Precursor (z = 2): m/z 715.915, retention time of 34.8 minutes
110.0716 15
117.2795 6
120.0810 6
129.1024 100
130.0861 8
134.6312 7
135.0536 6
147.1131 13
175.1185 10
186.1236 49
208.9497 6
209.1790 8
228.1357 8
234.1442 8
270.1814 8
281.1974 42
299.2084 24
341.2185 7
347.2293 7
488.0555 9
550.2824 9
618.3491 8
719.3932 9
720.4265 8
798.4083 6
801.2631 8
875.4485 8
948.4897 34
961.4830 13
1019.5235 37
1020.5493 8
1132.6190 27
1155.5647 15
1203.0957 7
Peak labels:
mz,ion
147.11,y1 +K
234.14,y2 +S
347.23,y3 +L
618.35,y6 +AAE
719.39,y7 +T
948.49,y9 +TQ
1019.52,y10 +A
1132.62,y11 +L
186.12,b2 +GK
299.21,b3 +L
129.10,y1-H2O
130.09,y1-NH3
281.20,b3-H2O
First choice: GKLLATQTAAELSK
Estimated probability: 0.99
Modified residues: none
Calculated mass: 1429.8140 Da
Matched intensity: 67%
Bond coverage: 9 of 13
Organism: Homo sapiens
Order not fixed by the main ion series: G1-K2, T6-Q7, A9-E11

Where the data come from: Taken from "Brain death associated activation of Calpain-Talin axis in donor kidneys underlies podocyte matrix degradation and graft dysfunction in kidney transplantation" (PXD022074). Organism: Homo sapiens. Conditions of this sample: run type: fraction series; material: kidney cortex biopsy, pooled; fraction: gel slice 12. The proteins were cleaved with trypsin. Spectra from Q Exactive HF.